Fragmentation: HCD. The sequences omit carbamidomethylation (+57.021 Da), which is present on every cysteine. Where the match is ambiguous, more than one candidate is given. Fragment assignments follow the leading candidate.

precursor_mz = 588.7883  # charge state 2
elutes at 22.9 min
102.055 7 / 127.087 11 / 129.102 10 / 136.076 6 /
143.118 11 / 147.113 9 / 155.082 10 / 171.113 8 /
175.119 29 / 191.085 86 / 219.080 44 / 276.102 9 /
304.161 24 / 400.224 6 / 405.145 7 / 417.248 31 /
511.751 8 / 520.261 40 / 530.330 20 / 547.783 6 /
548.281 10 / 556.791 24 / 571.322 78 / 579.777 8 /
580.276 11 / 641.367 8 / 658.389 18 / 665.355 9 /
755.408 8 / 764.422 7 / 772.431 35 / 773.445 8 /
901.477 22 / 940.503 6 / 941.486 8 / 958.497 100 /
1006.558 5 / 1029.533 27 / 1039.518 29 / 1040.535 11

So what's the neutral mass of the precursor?
With 1.00728 as the proton mass, (m/z − 1.00728) × 2 = 1175.562 Da.

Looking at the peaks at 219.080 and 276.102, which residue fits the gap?
The peaks are 57.022 apart, matching glycine (G) with residue mass 57.021.

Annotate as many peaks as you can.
{"y1 +R": 175.119, "y2 +E": 304.161, "y3 +L": 417.248, "y4 +L": 530.330, "y5 +Q": 658.389, "y6 +N": 772.431, "y7 +E": 901.477, "y8 +G": 958.497, "y9 +A": 1029.533, "b2 +M(ox)A": 219.080, "b3 +G": 276.102, "b4 +E": 405.145, "y3-NH3": 400.224, "y5-NH3": 641.367, "y6-NH3": 755.408, "b2-CH4SO": 155.082, "a2": 191.085, "p-CH4SO^2+": 556.791, "p-NH3^2+": 580.276, "immonium E": 102.055}

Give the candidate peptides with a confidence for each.
M(ox)AGENQLLER, near certain, 99%

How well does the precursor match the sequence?
The mass error is +1.3 ppm, as the calculated m/z is 588.7875.

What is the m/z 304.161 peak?
The peak at m/z 304.161 is y2: the last 2 residues (ER), charge 1+.

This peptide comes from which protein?
DNA-dependent protein kinase catalytic subunit (PRKDC, P78527), residues 1927 to 1936.